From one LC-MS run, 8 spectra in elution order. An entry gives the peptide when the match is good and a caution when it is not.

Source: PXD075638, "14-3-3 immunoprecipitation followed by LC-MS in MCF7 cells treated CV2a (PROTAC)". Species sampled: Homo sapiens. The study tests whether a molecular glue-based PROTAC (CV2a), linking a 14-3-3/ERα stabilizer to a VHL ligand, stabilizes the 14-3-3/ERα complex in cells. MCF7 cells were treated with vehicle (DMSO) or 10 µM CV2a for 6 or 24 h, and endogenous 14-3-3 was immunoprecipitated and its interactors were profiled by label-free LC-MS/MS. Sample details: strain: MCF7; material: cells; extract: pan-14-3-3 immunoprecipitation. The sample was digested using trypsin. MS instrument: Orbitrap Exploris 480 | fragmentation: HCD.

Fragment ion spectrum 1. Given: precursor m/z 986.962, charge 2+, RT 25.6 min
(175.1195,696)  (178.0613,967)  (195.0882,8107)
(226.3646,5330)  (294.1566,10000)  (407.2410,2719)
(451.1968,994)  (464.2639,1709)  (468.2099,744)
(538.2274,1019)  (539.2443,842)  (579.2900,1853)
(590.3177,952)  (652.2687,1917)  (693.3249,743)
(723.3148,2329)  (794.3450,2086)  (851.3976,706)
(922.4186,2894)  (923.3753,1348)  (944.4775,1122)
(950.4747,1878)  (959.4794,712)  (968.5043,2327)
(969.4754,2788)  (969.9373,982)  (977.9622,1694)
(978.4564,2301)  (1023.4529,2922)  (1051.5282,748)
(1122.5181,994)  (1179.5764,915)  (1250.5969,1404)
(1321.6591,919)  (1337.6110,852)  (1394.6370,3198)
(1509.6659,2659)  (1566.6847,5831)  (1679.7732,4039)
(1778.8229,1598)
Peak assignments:
ion	m/z
b2+	195.0882
b3+	294.1566
b4+	407.2410
y4+	451.1968
b5+	464.2639
y5+	538.2274
b6+	579.2900
y6+	652.2687
y7+	723.3148
y8+	794.3450
b9+	851.3976
y9+	922.4186
b10+	950.4747
prec-H2O++	977.9622
prec-NH3++	978.4564
y10+	1023.4529
b11+	1051.5282
y11+	1122.5181
b12+	1179.5764
b13+	1250.5969
b14+	1321.6591
y13+	1337.6110
y14+	1394.6370
y15+	1509.6659
y16+	1566.6847
y17+	1679.7732
y18+	1778.8229
Leading candidate: GHVLGN(+0.98)GSQVTQAANSGC(+57.02)SK
Confidence in the match: 99%
Backbone bonds with an ion: 14 of 19

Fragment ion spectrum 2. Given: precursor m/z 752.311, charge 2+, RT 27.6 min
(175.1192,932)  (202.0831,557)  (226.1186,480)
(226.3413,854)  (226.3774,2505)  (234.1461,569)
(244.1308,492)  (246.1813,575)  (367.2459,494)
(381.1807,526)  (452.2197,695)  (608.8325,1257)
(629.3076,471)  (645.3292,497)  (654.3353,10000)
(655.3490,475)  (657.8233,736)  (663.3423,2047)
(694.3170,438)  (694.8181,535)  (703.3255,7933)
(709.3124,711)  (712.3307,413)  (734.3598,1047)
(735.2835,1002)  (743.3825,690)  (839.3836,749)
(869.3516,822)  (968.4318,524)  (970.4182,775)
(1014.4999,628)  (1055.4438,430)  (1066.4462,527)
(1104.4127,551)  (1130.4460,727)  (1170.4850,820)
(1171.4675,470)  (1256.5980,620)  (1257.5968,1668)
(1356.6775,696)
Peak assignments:
ion	m/z
b3-H2O+	226.1186
y2+	234.1461
b3+	244.1308
y3+	381.1807
y4+	452.2197
y7+	839.3836
y8+	970.4182
y9-CH4SO+	1066.4462
y9+	1130.4460
Leading candidate: AATEC(+57.02)MC(+57.02)NLAM(+15.99)SK with an M+1 precursor
Confidence in the match: 90%
Backbone bonds with an ion: 7 of 12

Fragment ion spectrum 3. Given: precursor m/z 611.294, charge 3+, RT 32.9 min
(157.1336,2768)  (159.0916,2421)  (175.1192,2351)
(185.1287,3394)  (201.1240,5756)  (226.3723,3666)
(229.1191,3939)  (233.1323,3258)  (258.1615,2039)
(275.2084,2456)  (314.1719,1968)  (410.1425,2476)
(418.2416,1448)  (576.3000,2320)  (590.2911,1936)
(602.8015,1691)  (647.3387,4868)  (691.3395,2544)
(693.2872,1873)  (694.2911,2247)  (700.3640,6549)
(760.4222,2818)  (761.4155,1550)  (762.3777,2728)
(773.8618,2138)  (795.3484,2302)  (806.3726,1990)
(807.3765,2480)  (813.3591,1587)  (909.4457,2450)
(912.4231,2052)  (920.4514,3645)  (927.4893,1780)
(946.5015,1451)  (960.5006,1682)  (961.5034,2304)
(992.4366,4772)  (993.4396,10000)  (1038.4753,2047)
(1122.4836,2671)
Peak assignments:
ion	m/z
imm. W	159.0916
a2+	258.1615
y2+	275.2084
y5+	576.3000
y6+	647.3387
b6-H2O+	694.2911
y7+	760.4222
y14++	773.8618
b7-H2O+	795.3484
b7+	813.3591
b8+	912.4231
y8+	920.4514
Leading candidate: WVSHDSTVC(+57.02)LADADKK
Confidence in the match: 90%
Backbone bonds with an ion: 7 of 15

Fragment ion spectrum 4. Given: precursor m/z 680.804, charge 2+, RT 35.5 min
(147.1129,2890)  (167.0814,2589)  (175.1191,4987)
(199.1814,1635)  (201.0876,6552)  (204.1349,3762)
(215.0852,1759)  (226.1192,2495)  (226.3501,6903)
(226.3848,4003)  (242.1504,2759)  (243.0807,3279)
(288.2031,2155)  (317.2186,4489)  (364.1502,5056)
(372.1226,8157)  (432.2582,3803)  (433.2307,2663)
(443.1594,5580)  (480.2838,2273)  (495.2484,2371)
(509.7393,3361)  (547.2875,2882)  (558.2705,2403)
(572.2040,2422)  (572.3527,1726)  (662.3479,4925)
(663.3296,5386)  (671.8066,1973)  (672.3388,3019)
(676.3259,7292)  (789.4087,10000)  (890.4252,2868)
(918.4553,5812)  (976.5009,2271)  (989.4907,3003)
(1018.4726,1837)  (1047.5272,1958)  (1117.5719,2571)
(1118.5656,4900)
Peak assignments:
ion	m/z
y1+	147.1129
b2-H2O+	243.0807
b3+	372.1226
y3+	432.2582
b4+	443.1594
y8++	495.2484
y4+	547.2875
b5+	572.2040
prec-H2O++	671.8066
y5+	676.3259
y6+	789.4087
y7+	918.4553
y8+	989.4907
Leading candidate: EME(-18.01)AELEDERK
Confidence in the match: 55%
Other contenders: E(-18.01)MEAELEDERK (prob. 35%)

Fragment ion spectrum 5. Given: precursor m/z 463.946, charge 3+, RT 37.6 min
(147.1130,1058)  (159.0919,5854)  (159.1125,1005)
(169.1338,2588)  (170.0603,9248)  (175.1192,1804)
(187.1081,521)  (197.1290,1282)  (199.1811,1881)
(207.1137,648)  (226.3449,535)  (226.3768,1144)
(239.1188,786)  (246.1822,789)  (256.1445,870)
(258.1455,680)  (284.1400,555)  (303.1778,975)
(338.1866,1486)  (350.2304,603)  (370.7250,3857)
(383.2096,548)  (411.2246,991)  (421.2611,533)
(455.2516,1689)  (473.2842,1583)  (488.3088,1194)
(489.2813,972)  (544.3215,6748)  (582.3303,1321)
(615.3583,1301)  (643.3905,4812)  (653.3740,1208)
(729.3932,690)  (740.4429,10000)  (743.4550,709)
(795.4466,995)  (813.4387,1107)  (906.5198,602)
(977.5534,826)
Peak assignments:
ion	m/z
y1+	175.1192
a2+	199.1811
int SVA	258.1455
y3+	303.1778
y9++	489.2813
y11++	582.3303
y6+	615.3583
y7+	743.4550
y8+	906.5198
y9+	977.5534
Leading candidate: LLSVAYKNVVGAR
Confidence in the match: 95%
Backbone bonds with an ion: 7 of 12

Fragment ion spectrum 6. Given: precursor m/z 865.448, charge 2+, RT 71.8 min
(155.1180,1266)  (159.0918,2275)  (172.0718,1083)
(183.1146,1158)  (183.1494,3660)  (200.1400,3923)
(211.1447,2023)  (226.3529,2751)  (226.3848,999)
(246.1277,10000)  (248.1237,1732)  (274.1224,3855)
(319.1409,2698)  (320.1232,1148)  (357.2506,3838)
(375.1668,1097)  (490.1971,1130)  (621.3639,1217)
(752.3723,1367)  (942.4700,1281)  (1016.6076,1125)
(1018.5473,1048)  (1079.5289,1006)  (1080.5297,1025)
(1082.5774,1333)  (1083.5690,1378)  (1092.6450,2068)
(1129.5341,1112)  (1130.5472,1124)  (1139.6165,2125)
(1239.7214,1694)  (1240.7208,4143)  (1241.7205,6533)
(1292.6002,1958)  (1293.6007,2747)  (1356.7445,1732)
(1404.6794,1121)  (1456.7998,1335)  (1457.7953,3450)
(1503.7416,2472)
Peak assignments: no assignments
Leading candidate: no reliable match

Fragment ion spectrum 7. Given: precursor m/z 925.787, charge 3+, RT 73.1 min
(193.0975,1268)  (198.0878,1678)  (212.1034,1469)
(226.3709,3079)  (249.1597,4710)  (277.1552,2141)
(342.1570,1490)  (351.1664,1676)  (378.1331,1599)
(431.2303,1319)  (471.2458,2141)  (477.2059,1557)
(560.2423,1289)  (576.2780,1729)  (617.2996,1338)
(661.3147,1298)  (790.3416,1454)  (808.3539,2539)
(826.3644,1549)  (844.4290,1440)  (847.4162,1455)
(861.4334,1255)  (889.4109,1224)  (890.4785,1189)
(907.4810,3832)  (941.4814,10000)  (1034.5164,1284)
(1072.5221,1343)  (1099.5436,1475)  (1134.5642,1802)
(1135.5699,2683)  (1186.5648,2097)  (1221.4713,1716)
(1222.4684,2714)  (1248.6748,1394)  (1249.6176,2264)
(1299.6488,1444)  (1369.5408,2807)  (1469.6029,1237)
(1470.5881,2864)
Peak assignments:
ion	m/z
a2+	249.1597
b2+	277.1552
b4-H2O+	431.2303
y4+	576.2780
b6-NH3+	617.2996
b12-H2O++	661.3147
y8-NH3+	1072.5221
y18++	1099.5436
y21++	1249.6176
Leading candidate: YIATQGPLPHTC(+57.02)AQFWQ(+0.98)VVWDQK with an M+1 precursor
Confidence in the match: 15%
Other contenders: YIATQGPLPHTC(+57.02)AQ(+0.98)FWQVVWDQK with an M+1 precursor (prob. 15%)

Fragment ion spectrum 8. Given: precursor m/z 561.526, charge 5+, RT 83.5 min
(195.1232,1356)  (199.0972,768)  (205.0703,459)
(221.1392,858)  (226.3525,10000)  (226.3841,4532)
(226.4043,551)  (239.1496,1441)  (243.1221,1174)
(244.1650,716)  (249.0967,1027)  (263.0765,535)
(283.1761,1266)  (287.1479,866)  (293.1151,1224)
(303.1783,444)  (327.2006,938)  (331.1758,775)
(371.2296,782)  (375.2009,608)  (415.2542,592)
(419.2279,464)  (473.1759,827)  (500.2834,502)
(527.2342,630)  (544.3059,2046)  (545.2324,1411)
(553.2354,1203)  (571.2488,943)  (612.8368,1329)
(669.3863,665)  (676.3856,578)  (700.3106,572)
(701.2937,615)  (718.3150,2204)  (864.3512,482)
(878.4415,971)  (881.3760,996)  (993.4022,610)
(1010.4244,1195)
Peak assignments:
ion	m/z
y2+	244.1650
b8++	500.2834
b10++	612.8368
b11++	669.3863
y12++	676.3856
Leading candidate: VKEERPLFPQILSSIELLQHSLPK with an M+2 precursor
Confidence in the match: 60%